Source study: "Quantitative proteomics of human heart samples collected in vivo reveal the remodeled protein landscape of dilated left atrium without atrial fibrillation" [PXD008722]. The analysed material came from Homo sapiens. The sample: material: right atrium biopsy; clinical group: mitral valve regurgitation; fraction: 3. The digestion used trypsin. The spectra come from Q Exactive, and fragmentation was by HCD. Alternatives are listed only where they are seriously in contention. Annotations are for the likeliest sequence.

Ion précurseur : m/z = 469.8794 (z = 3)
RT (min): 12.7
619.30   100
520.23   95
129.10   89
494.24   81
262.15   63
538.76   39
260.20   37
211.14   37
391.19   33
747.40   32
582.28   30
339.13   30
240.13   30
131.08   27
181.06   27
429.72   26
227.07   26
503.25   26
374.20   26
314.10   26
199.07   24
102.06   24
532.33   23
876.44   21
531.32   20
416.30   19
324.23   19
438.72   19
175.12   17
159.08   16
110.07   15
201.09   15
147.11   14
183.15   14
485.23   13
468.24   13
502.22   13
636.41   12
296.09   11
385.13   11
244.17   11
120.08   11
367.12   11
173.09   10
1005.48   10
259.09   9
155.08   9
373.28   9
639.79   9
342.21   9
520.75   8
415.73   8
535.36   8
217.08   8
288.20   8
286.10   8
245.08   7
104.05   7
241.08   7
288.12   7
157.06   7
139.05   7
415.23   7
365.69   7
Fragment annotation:
ion	m/z
y1 +R	175.12
y2 +S	262.15
y3 +E	391.19
y4 +E	520.23
y5 +V	619.30
y6 +K	747.40
y6^2+	374.20
y7 +E	876.44
y7^2+	438.72
y8 +E	1005.48
y8^2+	503.25
y9^2+ +A	538.76
y10^2+ +S	582.28
y11^2+ +D	639.79
b2 +ED	245.08
y4-H2O	502.22
y6-NH3^2+	365.69
y7-H2O^2+	429.72
y8-H2O^2+	494.24
b2-H2O	227.07
b3-H2O	314.10
b4-H2O	385.13
a1	102.06
a2	217.08
internal-SA-CO	131.08
internal-SA	159.08
internal-AE-CO	173.09
internal-AE	201.09
internal-EE-H2O	241.08
internal-EE	259.09
internal-SAE	288.12
ID: EDSAEEKVEESR
Match confidence: 99%
Modified residues: none
Elemental formula: C55H90N16O27
Calculated mass: 1406.6161 Da
Precursor mass error: +0.2 ppm
Matched intensity: 59%
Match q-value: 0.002
Protein match: Caveolae-associated protein 2 (CAVIN2, O95810)
Precursor neutral mass: 1406.616 Da
Cleavage: one end was not made by the enzyme
Order not fixed by the main ion series: none